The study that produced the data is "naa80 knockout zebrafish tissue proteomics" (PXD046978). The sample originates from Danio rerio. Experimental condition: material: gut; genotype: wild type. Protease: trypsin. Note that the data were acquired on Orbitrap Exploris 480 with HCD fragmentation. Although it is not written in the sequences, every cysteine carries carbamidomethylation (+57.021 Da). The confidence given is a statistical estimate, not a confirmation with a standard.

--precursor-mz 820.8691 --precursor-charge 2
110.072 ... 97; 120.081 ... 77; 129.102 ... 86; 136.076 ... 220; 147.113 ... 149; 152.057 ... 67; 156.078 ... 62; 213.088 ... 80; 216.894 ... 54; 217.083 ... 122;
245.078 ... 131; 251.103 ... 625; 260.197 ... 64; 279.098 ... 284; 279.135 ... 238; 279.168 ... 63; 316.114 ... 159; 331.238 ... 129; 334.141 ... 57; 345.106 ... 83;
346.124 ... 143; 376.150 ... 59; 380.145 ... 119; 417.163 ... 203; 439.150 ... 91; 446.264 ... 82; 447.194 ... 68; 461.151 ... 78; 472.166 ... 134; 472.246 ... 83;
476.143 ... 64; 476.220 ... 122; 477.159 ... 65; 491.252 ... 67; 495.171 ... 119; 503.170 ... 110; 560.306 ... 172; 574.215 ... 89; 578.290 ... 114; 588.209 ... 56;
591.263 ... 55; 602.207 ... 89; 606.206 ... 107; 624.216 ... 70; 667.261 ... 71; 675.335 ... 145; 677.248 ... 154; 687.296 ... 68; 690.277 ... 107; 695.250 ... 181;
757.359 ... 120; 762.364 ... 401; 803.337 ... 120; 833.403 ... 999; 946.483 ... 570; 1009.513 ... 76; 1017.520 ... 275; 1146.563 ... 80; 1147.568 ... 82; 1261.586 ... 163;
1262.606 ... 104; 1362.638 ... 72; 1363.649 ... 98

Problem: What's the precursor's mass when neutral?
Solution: Multiplying (m/z − 1.00728) by 2 gives a neutral mass of 1639.724 Da.

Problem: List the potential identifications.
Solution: N(deam)YTDEAIASDNDAIK, confident

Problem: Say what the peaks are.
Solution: 147.113: y1, 260.197: y2, 331.238: y3, 446.264: y4, 560.306: y5, 675.335: y6, 762.364: y7, 833.403: y8, 946.483: y9, 1017.520: y10, 1146.563: y11, 1261.586: y12, 1362.638: y13, 279.098: b2, 380.145: b3, 495.171: b4, 624.216: b5, 695.250: b6, 129.102: y1-H2O, 477.159: b4-H2O, 606.206: b5-H2O, 677.248: b6-H2O, 251.103: a2, 667.261: a6, 217.083: int. TD, 245.078: int. DE, 316.114: int. DEA, 345.106: int. DND, 346.124: int. TDE, 417.163: int. TDEA, 136.076: imm(Y), 1147.568: y11 M+1, 1363.649: y13 M+1

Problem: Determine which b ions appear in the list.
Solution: b2, b3, b4, b5 and b6.

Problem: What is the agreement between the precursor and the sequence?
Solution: The m/z calculates to 820.8679, so the error is +1.4 ppm.

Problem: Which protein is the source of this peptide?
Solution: Proteasome subunit alpha type (psma8, Q6P0I2), residues 177 to 191.